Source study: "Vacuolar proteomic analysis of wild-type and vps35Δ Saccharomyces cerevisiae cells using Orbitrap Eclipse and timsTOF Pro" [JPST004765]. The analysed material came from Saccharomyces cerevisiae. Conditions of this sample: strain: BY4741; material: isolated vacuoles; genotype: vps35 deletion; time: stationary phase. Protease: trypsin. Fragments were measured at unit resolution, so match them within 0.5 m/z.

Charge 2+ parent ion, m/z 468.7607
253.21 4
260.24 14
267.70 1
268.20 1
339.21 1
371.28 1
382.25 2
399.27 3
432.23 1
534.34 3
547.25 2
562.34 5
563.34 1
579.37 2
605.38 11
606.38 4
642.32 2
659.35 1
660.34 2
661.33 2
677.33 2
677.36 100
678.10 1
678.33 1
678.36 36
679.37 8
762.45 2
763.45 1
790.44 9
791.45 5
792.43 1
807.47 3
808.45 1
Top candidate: LREYDIK
Conf.: 90%
Elemental formula: C42H69N11O13; Error: -0.8 ppm; Intensity explained: 64%; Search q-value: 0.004; From protein: Manganese transporter SMF2 (SMF2, P38778); Residues: 270-276; Organism: Saccharomyces cerevisiae; Measured neutral mass: 935.507 Da; Order not shown by the fragments: L1-E3
Ion assignments: 260.24 -> y2, 399.27 -> b3, 562.34 -> b4, 677.36 -> b5, 790.44 -> b6, 253.21 -> b2-NH3, 382.25 -> b3-NH3, 660.34 -> b5-NH3, 534.34 -> a4, 762.45 -> a6, 563.34 -> b4 isotope, 791.45 -> b6 isotope